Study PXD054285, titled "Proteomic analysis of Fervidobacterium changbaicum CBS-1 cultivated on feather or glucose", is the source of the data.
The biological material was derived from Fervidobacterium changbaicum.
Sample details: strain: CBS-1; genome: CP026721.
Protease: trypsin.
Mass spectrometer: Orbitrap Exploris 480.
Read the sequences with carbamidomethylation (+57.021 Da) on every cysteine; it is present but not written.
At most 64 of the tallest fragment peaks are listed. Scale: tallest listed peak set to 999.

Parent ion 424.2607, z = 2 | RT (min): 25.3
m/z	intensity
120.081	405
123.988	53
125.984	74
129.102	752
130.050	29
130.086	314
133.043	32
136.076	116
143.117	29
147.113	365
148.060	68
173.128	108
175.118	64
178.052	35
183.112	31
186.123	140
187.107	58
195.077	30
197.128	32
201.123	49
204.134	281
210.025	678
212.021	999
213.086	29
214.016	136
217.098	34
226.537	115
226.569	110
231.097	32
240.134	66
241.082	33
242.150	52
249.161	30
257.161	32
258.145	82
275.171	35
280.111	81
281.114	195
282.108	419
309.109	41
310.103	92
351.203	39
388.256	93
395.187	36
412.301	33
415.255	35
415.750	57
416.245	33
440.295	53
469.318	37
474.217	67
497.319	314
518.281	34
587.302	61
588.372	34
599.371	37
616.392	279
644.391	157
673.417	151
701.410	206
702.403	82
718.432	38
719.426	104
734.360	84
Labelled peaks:
129.10: y1-H2O
120.08: imm(F)
147.11: y1
130.09: y1-NH3
497.32: b5
204.13: y2
616.39: a6
701.41: b7
644.39: b6
673.42: a7
186.12: y2-H2O
240.13: y5²⁺
187.11: y2-NH3
415.75: precursor-NH3²⁺
440.30: b4
242.15: int(LAG)
351.20: y3
415.26: precursor-H2O²⁺
412.30: a4
249.16: b5²⁺
Proposed peptide: RVLAGFGK
Confidence: 99%
Close rivals: none close
Modifications: none
Calculated mass: 846.5076 Da
Precursor mass error: -0.9 ppm
Backbone bonds with an ion: 5 of 7
Protein match: Amidohydrolase (CBS1_01165, A0ABX5QUK1)
Residues: 216-223
Neutral mass: 846.507 Da
Order taken from the database: R1-L3